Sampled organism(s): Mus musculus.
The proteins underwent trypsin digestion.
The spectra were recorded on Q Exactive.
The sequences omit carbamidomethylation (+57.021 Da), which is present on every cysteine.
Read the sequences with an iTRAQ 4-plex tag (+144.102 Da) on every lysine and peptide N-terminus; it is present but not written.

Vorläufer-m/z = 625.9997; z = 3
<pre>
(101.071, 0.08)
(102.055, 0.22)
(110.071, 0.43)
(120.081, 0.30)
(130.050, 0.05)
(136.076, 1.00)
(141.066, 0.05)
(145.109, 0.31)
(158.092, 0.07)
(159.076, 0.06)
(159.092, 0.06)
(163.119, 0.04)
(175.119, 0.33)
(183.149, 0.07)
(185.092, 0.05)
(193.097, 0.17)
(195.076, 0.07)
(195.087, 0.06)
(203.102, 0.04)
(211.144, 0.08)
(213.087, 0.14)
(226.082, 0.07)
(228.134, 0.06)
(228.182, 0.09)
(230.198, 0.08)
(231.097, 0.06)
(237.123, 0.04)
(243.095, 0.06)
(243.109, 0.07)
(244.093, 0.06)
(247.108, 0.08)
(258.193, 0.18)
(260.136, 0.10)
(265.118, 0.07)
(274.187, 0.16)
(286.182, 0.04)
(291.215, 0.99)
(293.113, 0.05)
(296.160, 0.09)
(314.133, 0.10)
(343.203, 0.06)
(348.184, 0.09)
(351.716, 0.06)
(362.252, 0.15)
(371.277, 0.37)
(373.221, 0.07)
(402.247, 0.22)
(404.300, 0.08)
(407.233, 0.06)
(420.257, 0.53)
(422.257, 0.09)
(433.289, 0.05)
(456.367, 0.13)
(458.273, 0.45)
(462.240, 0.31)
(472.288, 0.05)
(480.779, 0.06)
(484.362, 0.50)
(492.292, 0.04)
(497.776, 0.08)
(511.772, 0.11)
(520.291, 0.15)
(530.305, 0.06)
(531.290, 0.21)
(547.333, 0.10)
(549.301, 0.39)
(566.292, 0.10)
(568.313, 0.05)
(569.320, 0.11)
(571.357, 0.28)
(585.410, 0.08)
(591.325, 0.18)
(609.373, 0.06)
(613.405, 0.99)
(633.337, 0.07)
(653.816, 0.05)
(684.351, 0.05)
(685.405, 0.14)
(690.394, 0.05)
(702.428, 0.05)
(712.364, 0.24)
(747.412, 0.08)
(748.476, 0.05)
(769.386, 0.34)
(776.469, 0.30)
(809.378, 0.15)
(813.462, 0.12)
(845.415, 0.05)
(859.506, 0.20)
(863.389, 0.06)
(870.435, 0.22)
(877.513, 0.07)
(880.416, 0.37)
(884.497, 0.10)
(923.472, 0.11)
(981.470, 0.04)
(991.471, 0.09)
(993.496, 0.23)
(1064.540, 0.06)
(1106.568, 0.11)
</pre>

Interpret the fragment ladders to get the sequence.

Given a precursor m/z of 625.9997 and a charge of 3+, the neutral mass equals 1874.977 Da.

y series, C-terminal end first, starting from the mass of water plus a proton (19.018):
y1 291.215: +272.197 = K(+144.10)
y2 420.257: +129.042 = E
y3 549.301: +129.044 = E
y4 712.364: +163.063 = Y
y5 769.386: +57.022 = G
y6 870.435: +101.049 = T
Gap from the last y ion to MH+: 1005.55 = an open gap

b ladder, read from the N-terminal end, beginning with a proton (1.007):
b1 258.193: +257.186 = L/I with the terminal +144.10
b2 371.277: +113.084 = L/I
b3 484.362: +113.085 = L/I
b4 613.405: +129.043 = E
b5 776.469: +163.064 = Y
b6 877.513: +101.044 = T

From b 877.513, y 870.435 and the neutral mass: 129.04 = E

This spectrum was matched to LLLEYTETGYEEK, which has a computed mass of 1874.976 Da. Telling L from I takes more than these masses.

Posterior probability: 99%
Matched peaks: 291.215 -> y1, 420.257 -> y2, 549.301 -> y3, 712.364 -> y4, 769.386 -> y5, 870.435 -> y6, 258.193 -> b1, 371.277 -> b2, 484.362 -> b3, 613.405 -> b4, 776.469 -> b5, 877.513 -> b6, 274.187 -> y1-NH3, 402.247 -> y2-H2O, 531.290 -> y3-H2O, 981.470 -> y7-H2O, 859.506 -> b6-H2O, 230.198 -> a1, 456.367 -> a3, 585.410 -> a4, 748.476 -> a5, 141.066 -> internal TG-H2O, 159.076 -> internal TG, 203.102 -> internal TE-CO, 213.087 -> internal TE-H2O, 231.097 -> internal TE, 237.123 -> internal YT-CO, 247.108 -> internal YT-H2O, 265.118 -> internal YT, 293.113 -> internal EY, 102.055 -> immonium E, 136.076 -> immonium Y, 145.109 -> tag ion